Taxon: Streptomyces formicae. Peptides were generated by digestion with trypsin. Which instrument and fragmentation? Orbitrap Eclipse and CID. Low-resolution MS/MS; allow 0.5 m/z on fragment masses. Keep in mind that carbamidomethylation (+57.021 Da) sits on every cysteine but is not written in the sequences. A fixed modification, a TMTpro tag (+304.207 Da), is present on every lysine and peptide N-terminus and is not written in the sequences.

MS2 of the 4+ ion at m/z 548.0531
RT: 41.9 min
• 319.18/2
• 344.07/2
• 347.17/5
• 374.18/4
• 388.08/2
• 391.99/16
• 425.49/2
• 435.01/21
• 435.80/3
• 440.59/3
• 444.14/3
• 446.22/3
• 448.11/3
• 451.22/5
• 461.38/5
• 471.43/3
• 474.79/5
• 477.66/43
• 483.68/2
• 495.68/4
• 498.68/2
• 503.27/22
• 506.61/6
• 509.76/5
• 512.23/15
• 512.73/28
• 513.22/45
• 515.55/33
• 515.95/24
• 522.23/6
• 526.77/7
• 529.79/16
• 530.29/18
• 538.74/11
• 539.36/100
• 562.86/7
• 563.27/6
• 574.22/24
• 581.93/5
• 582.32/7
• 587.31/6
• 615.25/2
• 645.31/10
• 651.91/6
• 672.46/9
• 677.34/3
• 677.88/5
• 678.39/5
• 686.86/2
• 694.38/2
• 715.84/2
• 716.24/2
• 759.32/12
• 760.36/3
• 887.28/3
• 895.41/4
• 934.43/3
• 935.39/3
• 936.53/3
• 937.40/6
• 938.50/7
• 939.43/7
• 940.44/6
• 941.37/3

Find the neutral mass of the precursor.
With 1.00728 as the proton mass, (m/z − 1.00728) × 4 = 2188.183 Da.

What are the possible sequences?
LKAHDEQNAAGVGDR, probability 99%

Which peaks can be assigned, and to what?
539.36 = b_9³⁺, 477.66 = b_7³⁺, 515.55 = b_8³⁺, 574.22 = y_6, 503.27 = y_5, 530.29 = b_4²⁺, 759.32 = y_8, 645.31 = y_7, 672.46 = b_14³⁺, 347.17 = y_3, 446.22 = y_4, 887.28 = y_9, 760.36 = y_8 iso1

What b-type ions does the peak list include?
b4, b7, b8, b9 and b14.

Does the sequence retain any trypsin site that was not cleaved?
Cleavage was missed after K2, for a total of 1.

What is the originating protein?
Small ribosomal subunit protein uS17 (rpsQ, A0ABY3WGD2), residues 64 to 78.